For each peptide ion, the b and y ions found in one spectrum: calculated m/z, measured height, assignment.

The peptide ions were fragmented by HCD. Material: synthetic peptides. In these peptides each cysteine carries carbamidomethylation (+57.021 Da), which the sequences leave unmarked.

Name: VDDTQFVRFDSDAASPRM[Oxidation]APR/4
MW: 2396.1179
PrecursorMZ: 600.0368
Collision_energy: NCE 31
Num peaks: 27
175.119 3 y1
215.103 20 b2
272.172 3 y2
330.130 7 b3
343.209 1 y3
363.182 1 y10+++
372.203 1 y6++
415.719 1 y7++
431.177 2 b4
451.237 1 y8++
486.756 30 y9++
490.244 1 y4
531.591 7 y14+++
544.269 2 y10++
559.236 1 b5
564.614 6 y15+++
587.785 10 y11++
612.288 1 b10++
613.637 16 y16+++
645.299 2 y12++
656.323 16 y17+++
690.006 26 y18+++
706.304 1 b6
718.833 3 y13++
728.348 73 y19+++
766.690 100 y20+++
954.448 6 b17++

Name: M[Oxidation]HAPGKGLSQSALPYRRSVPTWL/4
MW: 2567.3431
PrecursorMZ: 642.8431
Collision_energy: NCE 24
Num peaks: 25
132.102 11 y1
285.102 65 b2
318.181 4 y2
319.658 5 b6++
348.168 3 b7++
356.139 50 b3
404.710 17 b8++
448.226 5 b9++
510.213 8 b5
512.256 4 b10++
516.282 4 y4
625.348 6 y16+++
637.854 5 y10++
729.914 6 y12++
738.411 86 y20+++
762.090 100 y21+++
773.430 29 y13++
807.776 12 y22+++
813.090 4 b22+++
837.460 19 y14++
880.976 31 y15++
937.518 4 y16++
966.029 16 y17++
1058.587 3 y19++
1107.113 4 y20++

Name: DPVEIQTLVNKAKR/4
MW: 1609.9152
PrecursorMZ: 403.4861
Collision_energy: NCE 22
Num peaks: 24
175.119 4 y1
213.087 6 b2
276.852 5 y7+++
308.698 6 y5++
310.535 5 y8+++
312.155 8 b3
353.221 3 y9+++
358.232 45 y6++
390.915 2 y10+++
414.774 43 y7++
433.930 1 y11+++
441.198 37 b4
465.298 100 y8++
466.952 10 y12+++
499.303 6 y13+++
502.346 1 y4
529.327 9 y9++
554.282 20 b5
585.870 5 y10++
616.389 5 y5
650.391 2 y11++
682.341 7 b6
715.457 3 y6
783.388 4 b7

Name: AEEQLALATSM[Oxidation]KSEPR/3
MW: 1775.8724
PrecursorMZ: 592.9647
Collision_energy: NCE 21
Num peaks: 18
201.087 37 b2
272.172 7 y2
330.130 10 b3
425.708 4 y7++
458.188 7 b4
476.232 12 y8++
511.750 16 y9++
568.292 21 y10++
571.272 12 b5
603.811 59 y11++
642.309 7 b6
660.353 38 y12++
724.382 37 y13++
755.393 2 b7
788.904 100 y14++
801.888 10 b15++
826.430 2 b8
853.425 4 y15++

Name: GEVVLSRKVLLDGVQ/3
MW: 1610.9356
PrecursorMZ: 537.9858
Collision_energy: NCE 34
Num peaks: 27
147.076 100 y1
187.071 35 b2
246.145 6 y2
286.140 47 b3
303.166 1 y3
385.208 14 b4
418.193 3 y4
435.264 2 b8++
484.798 5 b9++
498.292 5 b5
531.277 2 y5
541.340 5 b10++
597.882 1 b11++
614.375 2 y11++
644.361 1 y6
655.396 4 b12++
663.909 4 y12++
683.906 6 b13++
713.443 4 y13++
733.440 3 b14++
741.425 5 b7
869.520 17 b8
871.525 1 y8
968.589 16 b9
1081.673 21 b10
1194.757 1 b11
1366.805 2 b13

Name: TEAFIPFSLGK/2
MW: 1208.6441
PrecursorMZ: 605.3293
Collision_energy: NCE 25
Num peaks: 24
147.113 1 y1
204.134 4 y2
231.098 84 b2
302.135 44 b3
317.218 2 y3
324.689 1 y6++
381.231 1 y7++
404.250 4 y4
449.203 28 b4
454.766 1 y8++
490.284 1 y9++
551.319 2 y5
554.805 1 y10++
562.287 11 b5
648.372 100 y6
659.340 1 b6
761.456 27 y7
806.408 1 b7
893.440 1 b8
908.524 26 y8
979.561 60 y9
1006.524 1 b9
1063.546 1 b10
1108.604 1 y10

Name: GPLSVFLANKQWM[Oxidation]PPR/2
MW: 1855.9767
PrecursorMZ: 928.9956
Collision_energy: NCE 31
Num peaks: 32
155.081 39 b2
175.119 19 y1
268.166 31 b3
272.172 7 y2
355.198 27 b4
369.224 100 y3
454.266 13 b5
516.260 23 y4
536.771 5 y8++
572.290 7 y9++
601.334 9 b6
628.832 7 y10++
702.339 53 y5
714.419 8 b7
751.900 14 y12++
785.456 7 b8
795.417 34 y13++
830.398 40 y6
899.499 4 b9
900.485 5 y15++
958.493 27 y7
1027.594 7 b10
1072.536 50 y8
1143.573 86 y9
1155.652 11 b11
1256.657 54 y10
1341.731 11 b12
1403.725 90 y11
1488.767 13 b13
1502.794 14 y12
1589.826 12 y13
1702.910 6 y14

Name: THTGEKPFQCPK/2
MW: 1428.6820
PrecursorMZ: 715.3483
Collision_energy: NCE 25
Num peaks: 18
239.114 100 b2
244.166 40 y2
340.162 27 b3
404.196 20 y3
526.226 29 b5
532.255 7 y4
596.295 50 y10++
642.296 7 b11++
654.321 26 b6
664.824 36 y11++
776.376 56 y6
898.442 8 b8
904.471 23 y7
1026.500 15 b9
1033.514 7 y8
1090.535 47 y9
1186.531 30 b10
1191.583 96 y10

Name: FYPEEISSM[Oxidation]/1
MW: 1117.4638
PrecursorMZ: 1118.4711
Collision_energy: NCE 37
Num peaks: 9
166.053 100 y1
253.085 93 y2
311.139 34 b2
340.117 44 y3
408.192 4 b3
453.201 12 y4
537.234 4 b4
666.277 7 b5
808.339 5 y7

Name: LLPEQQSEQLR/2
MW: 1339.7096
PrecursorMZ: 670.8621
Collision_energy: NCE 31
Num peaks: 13
175.119 6 y1
227.175 5 b2
288.203 8 y2
416.262 5 y3
444.730 1 y7++
545.304 3 y4
557.778 100 y9++
614.320 5 y10++
632.336 10 y5
760.395 8 y6
888.453 16 y7
1017.496 8 y8
1114.549 20 y9